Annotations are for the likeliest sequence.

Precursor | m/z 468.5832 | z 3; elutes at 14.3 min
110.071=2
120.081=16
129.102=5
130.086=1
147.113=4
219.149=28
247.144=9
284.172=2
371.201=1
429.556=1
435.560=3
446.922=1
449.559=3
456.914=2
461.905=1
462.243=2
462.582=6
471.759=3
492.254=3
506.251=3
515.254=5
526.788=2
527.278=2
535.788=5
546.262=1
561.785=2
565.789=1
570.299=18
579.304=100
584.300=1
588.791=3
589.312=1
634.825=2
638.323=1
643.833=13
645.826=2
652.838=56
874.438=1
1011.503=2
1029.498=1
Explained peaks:
| m/z | ion |
|---|---|
| 147.11 | y1 +K |
| 284.17 | y2 +H |
| 371.20 | y3 +S |
| 471.76 | y8++ |
| 535.79 | y9++ +Q |
| 579.30 | y10++ +S |
| 652.84 | y11++ +F |
| 435.56 | y11+++ |
| 247.14 | b2 +VF |
| 129.10 | y1-H2O |
| 130.09 | y1-NH3 |
| 526.79 | y9-H2O++ |
| 527.28 | y9-NH3++ |
| 570.30 | y10-H2O++ |
| 643.83 | y11-H2O++ |
| 219.15 | a2 |
| 462.58 | precursor-H2O+++ |
| 110.07 | imm. H |
| 120.08 | imm. F |
Possible identities:
1) VFSQNSRLTSHK | 99%
Molecular formula: C60H98N20O19; Monoisotopic mass: 1402.7317 Da; Error: -2.8 ppm; Measured neutral mass: 1402.728 Da

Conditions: Recorded for this sample: run type: standard. Ions fragmented via HCD. Origin: chemical peptide synthesis.